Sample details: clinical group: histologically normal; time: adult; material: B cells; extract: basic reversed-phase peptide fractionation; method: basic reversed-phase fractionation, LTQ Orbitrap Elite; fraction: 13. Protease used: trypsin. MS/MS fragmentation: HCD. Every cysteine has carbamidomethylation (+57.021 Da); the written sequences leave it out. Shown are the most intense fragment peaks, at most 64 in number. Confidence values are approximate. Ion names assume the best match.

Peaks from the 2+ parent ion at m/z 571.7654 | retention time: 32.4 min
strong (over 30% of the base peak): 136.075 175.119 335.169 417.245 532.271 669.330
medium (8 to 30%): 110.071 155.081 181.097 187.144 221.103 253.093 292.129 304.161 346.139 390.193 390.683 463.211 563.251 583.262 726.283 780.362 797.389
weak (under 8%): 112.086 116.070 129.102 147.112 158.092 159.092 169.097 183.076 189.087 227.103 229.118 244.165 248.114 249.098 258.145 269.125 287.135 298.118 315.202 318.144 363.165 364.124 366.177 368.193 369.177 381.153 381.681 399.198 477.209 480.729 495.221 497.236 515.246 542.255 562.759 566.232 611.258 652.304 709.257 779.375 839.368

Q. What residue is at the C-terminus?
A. R (arginine).

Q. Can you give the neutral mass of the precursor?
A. Mass (neutral) 1141.516 Da, computed as (m/z − 1.00728) × 2.

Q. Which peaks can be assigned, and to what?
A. immonium H 110.07 | immonium R-NH3 112.09 | immonium Y 136.08 | a2 155.08 | y1-NH3 158.09 | y1 175.12 | b2 183.08 | int. DL 229.12 | int. HD 253.09 | y2-NH3 287.14 | int. YQ 292.13 | y2 304.16 | a3 318.14 | y5²⁺ 335.17 | b3 346.14 | int. AYQ 363.17 | int. HDL 366.18 | int. QHD 381.15 | y6-H2O²⁺ 390.19 | y6-NH3²⁺ 390.68 | y6²⁺ 399.20 | y3 417.25 | y7²⁺ 480.73 | int. HDLE 495.22 | y4-NH3 515.25 | y4 532.27 | parent-H2O²⁺ 562.76 | parent-NH3²⁺ 563.25 | a5 583.26 | b5 611.26 | y5-NH3 652.30 | y5 669.33 | b6-NH3 709.26 | b6 726.28 | y6-H2O 779.38 | y6-NH3 780.36 | y6 797.39 | b7 839.37

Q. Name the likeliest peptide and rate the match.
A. {"[Gln->pyro-Glu]-QAYQHDLER": "99%"}

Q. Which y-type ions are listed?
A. y1, y2, y3, y4, y5, y6 and y7.

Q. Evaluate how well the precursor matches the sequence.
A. Theoretical m/z 571.7649; mass error +0.9 ppm.

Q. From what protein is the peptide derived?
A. Rho guanine nucleotide exchange factor 18 (ARHGEF18, Q6ZSZ5), residues 1114 to 1122.

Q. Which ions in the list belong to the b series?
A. b2, b3, b5, b6 and b7.